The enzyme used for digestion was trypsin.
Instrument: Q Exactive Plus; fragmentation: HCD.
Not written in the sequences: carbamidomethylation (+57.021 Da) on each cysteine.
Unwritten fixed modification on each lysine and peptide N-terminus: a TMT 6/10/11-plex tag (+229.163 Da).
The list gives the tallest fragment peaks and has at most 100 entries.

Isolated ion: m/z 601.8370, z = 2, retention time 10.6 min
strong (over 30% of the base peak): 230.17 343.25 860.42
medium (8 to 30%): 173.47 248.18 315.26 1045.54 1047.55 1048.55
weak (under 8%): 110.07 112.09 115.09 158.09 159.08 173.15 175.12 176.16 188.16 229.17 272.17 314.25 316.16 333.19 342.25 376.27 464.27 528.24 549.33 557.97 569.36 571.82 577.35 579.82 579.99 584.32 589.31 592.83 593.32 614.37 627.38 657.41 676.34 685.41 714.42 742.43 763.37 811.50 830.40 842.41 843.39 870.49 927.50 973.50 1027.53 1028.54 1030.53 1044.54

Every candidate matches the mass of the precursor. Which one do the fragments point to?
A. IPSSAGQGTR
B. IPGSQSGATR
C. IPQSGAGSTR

Option A. b and y ions with a match: 12 for A, 6 for B and 6 for C.

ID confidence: near certain
Annotated peaks:
ion	m/z
y1	175.12
y3	333.19
y6	589.31
y7	676.34
y8	763.37
y9	860.42
b1	343.25
b4	614.37
b5	685.41
b6	742.43
b7	870.49
b8	927.50
y1-17	158.09
y3-17	316.16
y9-18	842.41
y9-17	843.39
a1	315.26
a5	657.41
prec-18^2+	592.83
prec-17^2+	593.32
internal SA	159.08
internal PSSAGQ	528.24
R-17 immonium	112.09
intact tag	230.17